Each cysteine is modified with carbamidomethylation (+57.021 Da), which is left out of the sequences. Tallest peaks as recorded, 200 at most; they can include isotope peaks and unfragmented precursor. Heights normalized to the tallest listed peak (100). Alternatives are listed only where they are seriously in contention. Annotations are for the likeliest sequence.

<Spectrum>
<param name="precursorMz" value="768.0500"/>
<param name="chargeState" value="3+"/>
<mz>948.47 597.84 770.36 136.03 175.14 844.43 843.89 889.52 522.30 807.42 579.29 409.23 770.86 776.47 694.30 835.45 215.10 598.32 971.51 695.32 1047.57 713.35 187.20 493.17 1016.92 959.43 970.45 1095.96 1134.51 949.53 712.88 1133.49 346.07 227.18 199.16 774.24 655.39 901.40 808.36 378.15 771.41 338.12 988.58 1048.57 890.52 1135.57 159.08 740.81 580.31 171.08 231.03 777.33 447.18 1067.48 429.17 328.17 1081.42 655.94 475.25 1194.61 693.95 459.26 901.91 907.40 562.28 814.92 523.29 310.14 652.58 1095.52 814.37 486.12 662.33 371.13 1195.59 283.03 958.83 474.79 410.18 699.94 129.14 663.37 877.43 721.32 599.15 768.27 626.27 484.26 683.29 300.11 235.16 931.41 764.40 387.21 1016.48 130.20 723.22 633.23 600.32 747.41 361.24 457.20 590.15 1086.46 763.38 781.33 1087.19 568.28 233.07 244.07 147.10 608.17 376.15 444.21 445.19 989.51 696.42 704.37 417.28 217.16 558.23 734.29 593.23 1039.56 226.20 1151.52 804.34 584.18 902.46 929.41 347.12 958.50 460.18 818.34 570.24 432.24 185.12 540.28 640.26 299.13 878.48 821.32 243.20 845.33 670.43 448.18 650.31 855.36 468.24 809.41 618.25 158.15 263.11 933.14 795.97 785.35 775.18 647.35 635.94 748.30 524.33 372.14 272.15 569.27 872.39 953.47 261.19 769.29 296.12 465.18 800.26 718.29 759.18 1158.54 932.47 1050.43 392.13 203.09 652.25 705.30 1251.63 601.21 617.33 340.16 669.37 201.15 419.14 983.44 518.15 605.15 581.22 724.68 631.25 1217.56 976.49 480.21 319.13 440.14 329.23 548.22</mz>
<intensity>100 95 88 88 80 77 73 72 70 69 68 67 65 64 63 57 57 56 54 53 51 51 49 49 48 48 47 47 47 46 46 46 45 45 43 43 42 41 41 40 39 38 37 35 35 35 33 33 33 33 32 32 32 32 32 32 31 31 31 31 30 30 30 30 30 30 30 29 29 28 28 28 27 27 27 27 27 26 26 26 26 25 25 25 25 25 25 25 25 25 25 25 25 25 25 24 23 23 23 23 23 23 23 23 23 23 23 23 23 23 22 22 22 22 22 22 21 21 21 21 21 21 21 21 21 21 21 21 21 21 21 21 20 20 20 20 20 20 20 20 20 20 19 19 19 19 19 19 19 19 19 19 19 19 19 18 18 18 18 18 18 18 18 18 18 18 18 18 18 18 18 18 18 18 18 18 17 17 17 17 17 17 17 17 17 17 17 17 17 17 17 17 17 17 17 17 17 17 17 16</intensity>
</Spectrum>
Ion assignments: 175.14 -> y1, 361.24 -> y3, 432.24 -> y4, 579.29 -> y5, 694.30 -> y6, 807.42 -> y7, 970.45 -> y8, 1133.49 -> y9, 631.25 -> y10++, 215.10 -> b2, 328.17 -> b3, 484.26 -> b5, 598.32 -> b6, 669.37 -> b7, 971.51 -> b17++, 953.47 -> y8-NH3, 310.14 -> b3-H2O, 187.20 -> a2, 136.03 -> immonium Y, 580.31 -> y5 13C, 599.15 -> b6 13C, 808.36 -> y7 13C
ID: TLIVGNAEDQQYYIDFASVR (prob. 0.99)
Molecular formula: C103H156N26O34 | Error: +0.2 ppm | Explained intensity: 16% | Backbone bonds with an ion: 14 of 19 | Protein match: KAP NTPase domain-containing protein (Tery_3770, Q10Y56) | Residues: 24-43 | Precursor neutral mass: 2301.128 Da | Residues whose order the peaks leave open: T1-L2, V4-G5, E8-Q10, S18-V19

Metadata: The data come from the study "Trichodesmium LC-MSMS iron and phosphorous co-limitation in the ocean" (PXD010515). The sample was prepared from Trichodesmium erythraeum IMS101. Protease used: trypsin. The mass spectrometer used for acquisition was Orbitrap Fusion. Fragment masses are of low resolution, good to about 0.5 m/z.